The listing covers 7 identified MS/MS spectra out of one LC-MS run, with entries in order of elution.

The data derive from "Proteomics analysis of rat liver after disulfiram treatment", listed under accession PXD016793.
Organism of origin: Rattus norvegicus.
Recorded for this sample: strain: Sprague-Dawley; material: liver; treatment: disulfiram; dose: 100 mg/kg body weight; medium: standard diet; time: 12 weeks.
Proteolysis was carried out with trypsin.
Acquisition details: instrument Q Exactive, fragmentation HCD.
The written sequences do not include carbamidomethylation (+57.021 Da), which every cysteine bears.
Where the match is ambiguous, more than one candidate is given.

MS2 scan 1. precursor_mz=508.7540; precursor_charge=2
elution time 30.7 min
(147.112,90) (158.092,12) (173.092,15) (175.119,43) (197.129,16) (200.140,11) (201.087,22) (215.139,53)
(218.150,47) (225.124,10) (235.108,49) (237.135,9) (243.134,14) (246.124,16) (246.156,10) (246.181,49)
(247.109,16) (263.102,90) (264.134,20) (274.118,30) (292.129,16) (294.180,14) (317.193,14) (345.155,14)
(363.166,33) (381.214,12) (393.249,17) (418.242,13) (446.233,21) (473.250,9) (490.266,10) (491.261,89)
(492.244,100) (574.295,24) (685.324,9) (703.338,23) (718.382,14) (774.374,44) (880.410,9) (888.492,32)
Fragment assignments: 175.12: y1 +R, 246.16: y2 +A, 317.19: y3 +A, 446.23: y4 +E, 574.30: y5 +Q, 703.34: y6 +E, 774.37: y7 +A, 243.13: b2 +EL, 158.09: y1-NH3, 685.32: y6-H2O, 225.12: b2-H2O, 215.14: a2
Call: ELAEQEAAR
Probability: 99%
Modifications: none; Intensity explained: 24%; Backbone bonds with an ion: 7 of 8; Precursor neutral mass: 1015.493 Da; Residues the ladder does not order: E1-L2

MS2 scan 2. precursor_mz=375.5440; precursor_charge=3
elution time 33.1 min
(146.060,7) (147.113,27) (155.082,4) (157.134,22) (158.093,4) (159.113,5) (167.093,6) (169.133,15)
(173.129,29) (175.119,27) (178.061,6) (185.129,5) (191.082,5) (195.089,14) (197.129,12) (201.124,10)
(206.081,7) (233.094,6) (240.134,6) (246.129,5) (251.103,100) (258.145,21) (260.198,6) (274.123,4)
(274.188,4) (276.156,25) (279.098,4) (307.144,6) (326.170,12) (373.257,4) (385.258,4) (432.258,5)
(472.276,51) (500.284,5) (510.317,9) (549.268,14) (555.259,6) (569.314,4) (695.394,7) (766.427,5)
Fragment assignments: 175.12: y1 +R, 274.19: y2 +V, 373.26: y3 +V, 510.32: y4 +H, 695.39: y6 +GQ, 766.43: y7 +A, 185.13: b2 +AL, 158.09: y1-NH3, 157.13: a2
Call: ALSSAGQHVVR
Probability: 99%
Modifications: none; Intensity explained: 17%; Backbone bonds with an ion: 7 of 10; Precursor neutral mass: 1123.610 Da; Residues the ladder does not order: A1-L2, G6-Q7

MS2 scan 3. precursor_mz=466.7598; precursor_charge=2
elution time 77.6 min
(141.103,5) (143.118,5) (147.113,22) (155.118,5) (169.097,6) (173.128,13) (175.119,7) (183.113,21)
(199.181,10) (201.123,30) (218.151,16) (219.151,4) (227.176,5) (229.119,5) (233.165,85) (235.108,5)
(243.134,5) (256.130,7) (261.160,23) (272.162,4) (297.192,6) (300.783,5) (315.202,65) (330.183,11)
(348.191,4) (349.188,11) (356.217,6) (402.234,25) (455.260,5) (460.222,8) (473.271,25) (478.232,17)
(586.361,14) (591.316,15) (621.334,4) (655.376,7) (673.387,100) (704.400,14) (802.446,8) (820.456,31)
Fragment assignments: 147.11: y1 +K, 218.15: y2 +A, 349.19: y3 +M, 478.23: y4 +E, 591.32: y5 +I, 704.40: y6 +L, 402.23: y7^2 +V, 229.12: b2 +EV, 460.22: y4-H2O, 201.12: a2, 356.22: internal-LIE
Call: EVLIEMAK
Probability: 99%
Modifications: none; Intensity explained: 25%; Backbone bonds with an ion: 7 of 7; Precursor neutral mass: 931.505 Da; Residues the ladder does not order: none

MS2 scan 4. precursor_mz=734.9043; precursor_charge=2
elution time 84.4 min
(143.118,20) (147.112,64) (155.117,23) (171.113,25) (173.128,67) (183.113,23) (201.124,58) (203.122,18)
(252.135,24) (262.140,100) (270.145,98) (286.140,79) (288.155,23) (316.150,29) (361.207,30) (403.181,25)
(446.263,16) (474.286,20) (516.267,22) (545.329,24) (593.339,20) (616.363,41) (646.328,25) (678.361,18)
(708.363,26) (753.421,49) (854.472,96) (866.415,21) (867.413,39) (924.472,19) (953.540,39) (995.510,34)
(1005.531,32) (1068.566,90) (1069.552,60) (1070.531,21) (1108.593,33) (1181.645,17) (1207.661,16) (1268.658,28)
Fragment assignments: 147.11: y1 +K, 262.14: y2 +D, 361.21: y3 +V, 474.29: y4 +L, 545.33: y5 +A, 616.36: y6 +A, 753.42: y7 +H, 854.47: y8 +T, 953.54: y9 +V, 1068.57: y10 +D, 1181.65: y11 +L, 678.36: y13^2 +SS, 201.12: b2 +LS, 288.16: b3 +S, 516.27: b5 +LD, 924.47: b9, 995.51: b10 +A, 1108.59: b11 +L, 1207.66: b12 +V, 183.11: b2-H2O, 270.15: b3-H2O, 173.13: a2, 316.15: internal-SLD, 403.18: internal-SSLD
Call: LSSLDVTHAALVDK
Probability: 99%
Modifications: none; Intensity explained: 68%; Backbone bonds with an ion: 13 of 13; Precursor neutral mass: 1467.794 Da; Residues the ladder does not order: none

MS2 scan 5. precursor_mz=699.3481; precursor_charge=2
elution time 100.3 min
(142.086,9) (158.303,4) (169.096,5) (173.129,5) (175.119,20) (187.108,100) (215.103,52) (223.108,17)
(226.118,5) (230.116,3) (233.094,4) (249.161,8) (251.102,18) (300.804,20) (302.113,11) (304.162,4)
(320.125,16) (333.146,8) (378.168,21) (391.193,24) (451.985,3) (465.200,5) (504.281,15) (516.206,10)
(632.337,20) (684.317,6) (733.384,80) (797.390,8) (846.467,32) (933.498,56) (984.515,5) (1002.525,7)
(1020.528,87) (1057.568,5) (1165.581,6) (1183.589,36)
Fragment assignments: 175.12: y1 +R, 304.16: y2 +E, 391.19: y3 +S, 504.28: y4 +L, 632.34: y5 +Q, 733.38: y6 +T, 846.47: y7 +I, 933.50: y8 +S, 1020.53: y9 +S, 1183.59: y10 +Y, 215.10: b2 +DV, 378.17: b3 +Y, 465.20: b4 +S, 1002.53: y9-H2O, 1165.58: y10-H2O, 187.11: a2, 223.11: internal-YS-CO, 230.12: internal-TQ, 233.09: internal-YS-H2O, 251.10: internal-YS
Call: DVYSSITQLSER
Probability: 99%
Modifications: none; Intensity explained: 83%; Backbone bonds with an ion: 10 of 11; Precursor neutral mass: 1396.682 Da; Residues the ladder does not order: D1-V2

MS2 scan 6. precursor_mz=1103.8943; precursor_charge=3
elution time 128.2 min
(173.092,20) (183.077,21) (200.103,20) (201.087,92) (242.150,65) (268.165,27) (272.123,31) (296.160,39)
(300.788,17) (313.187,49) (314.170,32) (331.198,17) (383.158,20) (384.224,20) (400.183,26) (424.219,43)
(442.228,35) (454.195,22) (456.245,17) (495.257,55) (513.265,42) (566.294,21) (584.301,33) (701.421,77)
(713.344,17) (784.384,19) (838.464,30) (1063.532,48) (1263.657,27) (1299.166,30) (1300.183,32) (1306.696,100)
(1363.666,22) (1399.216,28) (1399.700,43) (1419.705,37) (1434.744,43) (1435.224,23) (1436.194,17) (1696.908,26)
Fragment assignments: 701.42: y7, 838.46: y8 +H, 1306.70: y12, 1263.66: y23^2, 1299.17: y24^2 +A, 1399.22: y26^2 +AE, 201.09: b2 +EA, 314.17: b3 +L, 442.23: b4 +Q, 513.27: b5 +A, 584.30: b6 +A, 713.34: b7 +E, 784.38: b8 +A, 183.08: b2-H2O, 296.16: b3-H2O, 424.22: b4-H2O, 495.26: b5-H2O, 566.29: b6-H2O, 173.09: a2, 200.10: internal-QA, 242.15: internal-LQ, 272.12: internal-AAE, 313.19: internal-ALQ, 384.22: internal-ALQA, 400.18: internal-QAAE
Call: EALQAAEAGADLVM[+15.9949]LDNFKPEELHPTAATLK
Probability: 90%
Modifications: oxidation on M14; Intensity explained: 70%; Backbone bonds with an ion: 10 of 30; Precursor neutral mass: 3308.661 Da; Residues the ladder does not order: E1-A2, G9-K19, P20-L23, P25-K31

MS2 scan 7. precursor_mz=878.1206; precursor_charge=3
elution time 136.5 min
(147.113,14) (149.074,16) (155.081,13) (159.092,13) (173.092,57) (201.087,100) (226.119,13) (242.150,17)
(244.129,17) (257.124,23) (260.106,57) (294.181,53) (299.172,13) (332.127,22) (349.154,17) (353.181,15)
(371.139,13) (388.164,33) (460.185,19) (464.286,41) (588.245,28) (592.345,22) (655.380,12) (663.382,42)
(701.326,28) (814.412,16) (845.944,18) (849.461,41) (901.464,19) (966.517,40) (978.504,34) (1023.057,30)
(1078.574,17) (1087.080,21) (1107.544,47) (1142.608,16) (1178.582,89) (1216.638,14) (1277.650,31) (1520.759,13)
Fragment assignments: 147.11: y1 +K, 294.18: y2 +F, 464.29: y4 +GI, 592.35: y5 +Q, 663.38: y6 +A, 849.46: y7 +W, 978.50: y8 +E, 1107.54: y9 +E, 1178.58: y10 +A, 1277.65: y11 +V, 845.94: y15^2, 966.52: y17^2 +LQ, 1023.06: y18^2 +I, 1087.08: y19^2 +Q, 1216.64: y21^2 +MQ, 201.09: b2 +AE, 332.13: b3 +M, 460.19: b4 +Q, 588.25: b5 +Q, 701.33: b6 +I, 814.41: b7 +L, 901.46: y16-NH3^2, 1078.57: y19-NH3^2, 1142.61: y20-NH3^2, 173.09: a2, 242.15: internal-QI, 244.13: internal-DK, 257.12: internal-QQ, 260.11: internal-MQ, 299.17: internal-LQG, 388.16: internal-MQQ, 159.09: imm. W
Call: AEMQQILQGLDKVAEEWAQGIFK
Probability: 99%
Modifications: none; Intensity explained: 90%; Backbone bonds with an ion: 17 of 22; Precursor neutral mass: 2631.340 Da; Residues the ladder does not order: A1-E2, G9-K12, G20-I21